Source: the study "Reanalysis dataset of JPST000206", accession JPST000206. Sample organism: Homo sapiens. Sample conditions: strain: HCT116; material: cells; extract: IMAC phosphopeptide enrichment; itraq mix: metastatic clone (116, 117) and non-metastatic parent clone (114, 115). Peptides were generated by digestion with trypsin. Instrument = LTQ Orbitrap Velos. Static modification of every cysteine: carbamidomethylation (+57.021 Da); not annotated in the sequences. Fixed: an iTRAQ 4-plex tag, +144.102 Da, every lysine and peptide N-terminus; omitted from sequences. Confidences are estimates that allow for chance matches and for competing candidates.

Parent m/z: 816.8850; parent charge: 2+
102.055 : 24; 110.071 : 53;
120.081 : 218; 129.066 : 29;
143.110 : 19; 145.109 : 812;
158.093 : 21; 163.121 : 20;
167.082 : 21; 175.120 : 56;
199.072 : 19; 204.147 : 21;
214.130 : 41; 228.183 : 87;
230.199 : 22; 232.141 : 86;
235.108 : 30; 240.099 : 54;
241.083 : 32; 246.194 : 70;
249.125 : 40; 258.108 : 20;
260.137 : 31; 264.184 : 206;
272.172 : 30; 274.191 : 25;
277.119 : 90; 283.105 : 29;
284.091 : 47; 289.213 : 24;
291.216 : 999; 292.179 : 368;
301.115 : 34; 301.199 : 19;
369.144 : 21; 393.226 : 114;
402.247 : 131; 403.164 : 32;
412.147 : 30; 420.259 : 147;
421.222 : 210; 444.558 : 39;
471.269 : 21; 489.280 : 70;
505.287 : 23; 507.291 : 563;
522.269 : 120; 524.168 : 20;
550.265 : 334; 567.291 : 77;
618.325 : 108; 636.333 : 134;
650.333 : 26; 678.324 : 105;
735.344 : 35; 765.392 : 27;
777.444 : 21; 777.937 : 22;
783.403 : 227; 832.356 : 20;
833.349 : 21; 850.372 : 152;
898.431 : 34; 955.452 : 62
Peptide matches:
1. FEEQGDFESEK (confident)
Mods: only the fixed ones; Calculated mass: 1631.7559 Da; Matched intensity: 83%; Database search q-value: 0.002; Organism: Homo sapiens; Measured neutral mass: 1631.755 Da; Order not fixed by the main ion series: none
What each peak is: 291.216 -> y1+, 145.109 -> cleaved tag, 507.291 -> y3+, 292.179 -> b1+, 550.265 -> b3+, 783.403 -> y5+, 120.081 -> immonium F, 421.222 -> b2+, 264.184 -> a1+, 850.372 -> b6+, 420.259 -> y2+, 636.333 -> y4+, 402.247 -> y2-H2O+, 522.269 -> a3+, 393.226 -> a2+, 618.325 -> y4-H2O+, 678.324 -> b4+, 277.119 -> internal-FE, 489.280 -> y3-H2O+, 955.452 -> y7+, 240.099 -> internal-EQ-H2O, 249.125 -> internal-FE-CO, 735.344 -> b5+, 898.431 -> y6+, 301.115 -> internal-QGD, 765.392 -> y5-H2O+, 650.333 -> a4+, 274.191 -> y1-NH3+, 102.055 -> immonium E, 833.349 -> b6-NH3+, 258.108 -> internal-EQ, 832.356 -> b6-H2O+